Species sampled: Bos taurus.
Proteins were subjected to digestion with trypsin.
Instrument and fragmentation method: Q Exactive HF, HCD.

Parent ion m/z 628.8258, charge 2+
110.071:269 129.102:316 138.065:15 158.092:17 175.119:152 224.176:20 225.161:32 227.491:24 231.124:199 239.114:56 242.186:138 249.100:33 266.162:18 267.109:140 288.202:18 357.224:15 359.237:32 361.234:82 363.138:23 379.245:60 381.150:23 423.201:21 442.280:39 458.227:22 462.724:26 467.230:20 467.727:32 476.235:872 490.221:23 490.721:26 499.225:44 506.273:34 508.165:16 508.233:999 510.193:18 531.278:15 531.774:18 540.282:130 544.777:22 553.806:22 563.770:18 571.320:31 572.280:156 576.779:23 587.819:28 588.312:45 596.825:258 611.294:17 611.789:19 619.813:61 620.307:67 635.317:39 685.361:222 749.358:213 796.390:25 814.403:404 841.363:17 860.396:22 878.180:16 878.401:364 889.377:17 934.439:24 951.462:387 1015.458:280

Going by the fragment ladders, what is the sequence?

The precursor's neutral mass is 1255.637 Da, given m/z 628.8258 and charge 2+.

y ions: C-terminus first, starting mass water plus a proton (19.018):
y1 175.119: +156.101 = R
y2 288.202: +113.083 = L/I
y3 359.237: +71.035 = A
y4 506.273: +147.036 = M(+15.99)
y5 635.317: +129.044 = E
y6 749.358: +114.041 = N
y7 878.401: +129.043 = E
y8 1015.458: +137.057 = H
From the last y ion to the intact peptide (MH+): 241.19 = a gap (could be K + L/I, in either order)

b series read N-terminus first; origin at a proton (1.007):
b2 242.186: +241.179 = a gap (could be K + L/I, in either order)
b3 379.245: +137.059 = H

The steps fix {241.179}HENEM(ox)ALR, where a mass stands for residues that they leave open. Leu and Ile weigh the same, so both are written L.

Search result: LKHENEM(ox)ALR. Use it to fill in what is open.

- LK: calculated 241.179, observed 241.179
Total: 1255.634 Da calculated, 1255.637 Da from the precursor.

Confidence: 0.99
Peaks accounted for: 175.119 y1+, 288.202 y2+, 359.237 y3+, 506.273 y4+, 635.317 y5+, 749.358 y6+, 878.401 y7+, 1015.458 y8+, 508.233 y8++, 572.280 y9++, 242.186 b2+, 379.245 b3+, 158.092 y1-NH3+, 571.320 y5-CH4SO+, 685.361 y6-CH4SO+, 814.403 y7-CH4SO+, 860.396 y7-H2O+, 951.462 y8-CH4SO+, 476.235 y8-CH4SO++, 499.225 y8-H2O++, 540.282 y9-CH4SO++, 563.770 y9-NH3++, 224.176 b2-H2O+, 225.161 b2-NH3+, 361.234 b3-H2O+, 596.825 prec-CH4SO++, 619.813 prec-H2O++, 620.307 prec-NH3++, 239.114 internal HE-CO, 266.162 internal KH, 267.109 internal HE, 363.138 internal HEN-H2O, 381.150 internal HEN, 510.193 internal HENE, 110.071 Imm-H